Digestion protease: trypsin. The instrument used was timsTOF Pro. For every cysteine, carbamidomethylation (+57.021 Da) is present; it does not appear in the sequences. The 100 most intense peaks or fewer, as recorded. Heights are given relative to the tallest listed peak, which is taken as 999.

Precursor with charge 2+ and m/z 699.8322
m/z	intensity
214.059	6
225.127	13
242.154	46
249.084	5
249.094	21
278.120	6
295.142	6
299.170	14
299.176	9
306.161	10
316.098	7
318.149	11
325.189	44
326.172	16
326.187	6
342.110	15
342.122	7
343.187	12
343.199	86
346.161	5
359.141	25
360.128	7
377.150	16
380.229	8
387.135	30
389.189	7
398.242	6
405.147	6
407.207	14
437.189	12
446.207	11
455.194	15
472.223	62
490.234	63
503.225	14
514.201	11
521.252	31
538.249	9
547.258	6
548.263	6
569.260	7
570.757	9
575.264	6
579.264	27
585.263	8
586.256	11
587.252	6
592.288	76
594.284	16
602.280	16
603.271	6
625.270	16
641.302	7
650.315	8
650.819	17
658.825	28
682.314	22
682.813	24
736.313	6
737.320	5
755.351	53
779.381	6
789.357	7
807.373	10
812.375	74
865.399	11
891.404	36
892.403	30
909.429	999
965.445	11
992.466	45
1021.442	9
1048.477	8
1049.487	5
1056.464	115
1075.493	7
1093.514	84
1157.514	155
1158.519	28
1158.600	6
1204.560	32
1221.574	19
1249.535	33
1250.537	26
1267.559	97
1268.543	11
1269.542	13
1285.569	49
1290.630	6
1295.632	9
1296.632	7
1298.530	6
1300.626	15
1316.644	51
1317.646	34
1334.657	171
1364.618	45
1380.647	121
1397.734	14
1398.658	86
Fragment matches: 225.127 (b2-NH3) | 242.154 (b2) | 249.094 (int(TM(+15.99))) | 306.161 (y2) | 318.149 (int(PGY)) | 325.189 (b3-H2O) | 326.172 (b3-NH3) | 343.199 (b3) | 359.141 (int(QTM(+15.99)-H2O)) | 377.150 (int(QTM(+15.99))) | 407.207 (y3) | 446.207 (y8-H2O²⁺) | 472.223 (b4-H2O) | 490.234 (b4) | 503.225 (int(PGYAN)) | 521.252 (y4) | 547.258 (y10-CH4SO²⁺) | 570.757 (y10-NH3²⁺) | 575.264 (y5-NH3) | 579.264 (y10²⁺) | 592.288 (y5) | 755.351 (y6) | 779.381 (a7) | 789.357 (b7-H2O) | 807.373 (b7) | 812.375 (y7) | 891.404 (y8-H2O) | 892.403 (y8-H2O M+1) | 909.429 (y8) | 992.466 (b9) | 1056.464 (y9) | 1075.493 (b10-H2O) | 1093.514 (b10) | 1157.514 (y10) | 1158.519 (y10 M+1) | 1221.574 (y11-CH4SO) | 1267.559 (y11-H2O) | 1268.543 (y11-NH3) | 1269.542 (y11-NH3 M+1) | 1285.569 (y11) | 1398.658 (precursor)
Interpretation: IQTM(+15.99)PGYANTMR 0.99
Mods: oxidation on M4
Explained intensity: 71%